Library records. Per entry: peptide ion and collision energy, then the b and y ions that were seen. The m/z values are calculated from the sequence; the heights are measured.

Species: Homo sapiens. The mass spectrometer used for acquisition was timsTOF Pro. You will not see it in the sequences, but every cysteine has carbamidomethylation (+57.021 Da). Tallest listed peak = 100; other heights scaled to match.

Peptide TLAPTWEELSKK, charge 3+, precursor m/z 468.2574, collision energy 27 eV
286.176|91.9 <b3>
362.240|83.9 <y3>
475.324|36.6 <y4>
559.298|93.8 <y9^2>
594.817|92.9 <y10^2>
604.366|48.2 <y5>
651.359|66.9 <y11^2>
670.356|65.2 <b6>
733.409|79.4 <y6>
919.488|83.9 <y7>
1020.536|80.4 <y8>
1117.589|100.0 <y9>

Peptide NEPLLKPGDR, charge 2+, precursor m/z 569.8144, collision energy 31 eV
341.146|50.9 <b3>
444.220|70.7 <y4>
572.315|58.6 <y5>
685.399|100.0 <y6>
798.483|36.2 <y7>
895.536|34.5 <y8>
964.510|44.8 <b9>
1024.579|52.6 <y9>

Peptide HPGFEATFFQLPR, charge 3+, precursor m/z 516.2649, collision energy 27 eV
385.256|36.6 <y3>
513.314|64.0 <y4>
568.251|14.6 <b5>
639.289|43.3 <b6>
660.383|50.6 <y5>
740.336|56.1 <b7>
807.451|48.8 <y6>
887.405|100.0 <b8>

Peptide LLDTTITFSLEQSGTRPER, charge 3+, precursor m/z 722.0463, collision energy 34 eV
342.202|27.3 <b3>
465.741|42.9 <y8^2>
544.298|64.2 <b5>
630.321|72.2 <y11^2>
657.382|27.3 <b6>
703.855|74.8 <y12^2>
754.379|82.8 <y13^2>
802.417|33.8 <y7>
810.921|54.1 <y14^2>
861.444|91.9 <y15^2>
911.968|100.0 <y16^2>
969.482|68.2 <y17^2>
995.510|56.5 <b18^2>
1026.024|37.9 <y18^2>

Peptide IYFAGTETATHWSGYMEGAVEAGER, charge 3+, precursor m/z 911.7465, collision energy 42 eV
424.223|70.3 <b3>
432.220|17.4 <y4>
495.260|56.2 <b4>
917.432|57.9 <y9>
1040.955|100.0 <y19^2>
1048.473|52.9 <y10>
1268.558|68.6 <y12>

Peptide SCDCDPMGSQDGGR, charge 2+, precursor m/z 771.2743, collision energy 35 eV
363.097|59.5 <b3>
523.128|26.0 <b4>
619.279|23.8 <y6>
638.154|41.4 <b5>
676.301|19.4 <y7>
807.341|8.8 <y8>
866.248|33.5 <b7>
904.394|100.0 <y9>
1019.421|4.0 <y10>
1253.387|46.3 <b11>

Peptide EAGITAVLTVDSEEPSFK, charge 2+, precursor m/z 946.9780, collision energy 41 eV
371.193|50.3 <b4>
478.266|19.9 <y4>
543.277|79.5 <b6>
642.346|66.2 <b7>
755.430|54.3 <b8>
823.383|55.0 <y7>
856.477|100.0 <b9>
938.410|11.9 <y8>
1037.479|45.7 <y9>
1138.526|20.5 <y10>
1251.610|25.8 <y11>
1350.679|40.4 <y12>
1421.716|31.1 <y13>

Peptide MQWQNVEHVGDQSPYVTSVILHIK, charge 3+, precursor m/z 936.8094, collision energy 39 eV
397.256|62.4 <y3>
574.244|20.0 <b4>
623.424|51.2 <y5>
635.382|94.4 <y11^2>
722.492|55.2 <y6>
809.524|33.6 <y7>
818.862|100.0 <b14^2>
910.572|25.6 <y8>
1009.640|39.2 <y9>
1011.536|53.6 <y18^2>
1093.502|72.8 <b19^2>
1118.092|53.6 <y20^2>
1152.526|47.2 <b9>

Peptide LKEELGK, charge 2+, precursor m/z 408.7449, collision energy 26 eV
204.134|96.4 <y2>
317.218|86.4 <y3>
371.229|58.0 <b3>
446.261|49.1 <y4>
500.271|68.7 <b4>
575.304|79.3 <y5>
703.398|100.0 <y6>

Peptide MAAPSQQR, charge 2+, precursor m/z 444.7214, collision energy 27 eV
303.178|71.2 <y2>
431.236|67.8 <y3>
518.268|100.0 <y4>
615.321|44.1 <y5>
686.358|40.7 <y6>
757.395|80.5 <y7>

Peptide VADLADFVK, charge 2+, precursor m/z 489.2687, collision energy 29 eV
393.250|37.6 <y3>
508.277|33.5 <y4>
579.314|63.4 <y5>
692.398|79.9 <y6>
807.425|100.0 <y7>
878.462|60.8 <y8>